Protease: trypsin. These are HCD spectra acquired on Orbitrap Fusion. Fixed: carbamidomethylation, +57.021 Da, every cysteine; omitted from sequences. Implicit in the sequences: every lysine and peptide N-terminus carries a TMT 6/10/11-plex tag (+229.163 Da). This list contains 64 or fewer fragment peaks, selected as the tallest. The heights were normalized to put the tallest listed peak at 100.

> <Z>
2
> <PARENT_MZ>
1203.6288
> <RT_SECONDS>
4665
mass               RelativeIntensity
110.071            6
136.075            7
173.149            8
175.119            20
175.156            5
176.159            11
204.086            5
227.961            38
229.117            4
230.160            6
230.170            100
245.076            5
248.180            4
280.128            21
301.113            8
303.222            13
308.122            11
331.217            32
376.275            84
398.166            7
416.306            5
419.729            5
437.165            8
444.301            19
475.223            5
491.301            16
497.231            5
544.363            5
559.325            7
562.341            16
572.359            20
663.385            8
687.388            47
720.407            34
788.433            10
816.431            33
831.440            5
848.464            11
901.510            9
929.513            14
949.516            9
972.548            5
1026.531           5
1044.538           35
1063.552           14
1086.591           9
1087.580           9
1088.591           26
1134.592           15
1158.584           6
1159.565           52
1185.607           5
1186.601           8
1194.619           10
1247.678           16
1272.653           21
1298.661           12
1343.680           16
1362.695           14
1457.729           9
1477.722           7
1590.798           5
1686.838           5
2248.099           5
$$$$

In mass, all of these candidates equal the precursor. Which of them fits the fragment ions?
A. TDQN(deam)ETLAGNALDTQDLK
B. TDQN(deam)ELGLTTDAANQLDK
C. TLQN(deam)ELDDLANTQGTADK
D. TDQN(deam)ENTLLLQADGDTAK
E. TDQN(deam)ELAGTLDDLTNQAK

The answer is C. Count of matched b and y ions: 2 for A, 3 for B, 25 for C, 6 for D and 2 for E.

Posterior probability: 99%
Fragment annotation: 229.12 -> int. LD, 230.17 -> cleaved tag, 245.08 -> int. N(deam)E, 303.22 -> a1, 331.22 -> b1, 376.28 -> y1, 416.31 -> a2, 444.30 -> b2, 491.30 -> y2, 544.36 -> a3, 562.34 -> y3, 572.36 -> b3, 663.39 -> y4, 687.39 -> b4, 720.41 -> y5, 788.43 -> a5, 816.43 -> b5, 831.44 -> y6-NH3, 848.46 -> y6, 929.51 -> b6, 949.52 -> y7, 1026.53 -> b7-H2O, 1044.54 -> b7, 1063.55 -> y8, 1134.59 -> y9, 1159.57 -> b8, 1194.62 -> precursor-H2O++, 1247.68 -> y10, 1272.65 -> b9, 1343.68 -> b10, 1362.70 -> y11, 1457.73 -> b11, 1477.72 -> y12, 1590.80 -> y13, 1686.84 -> b13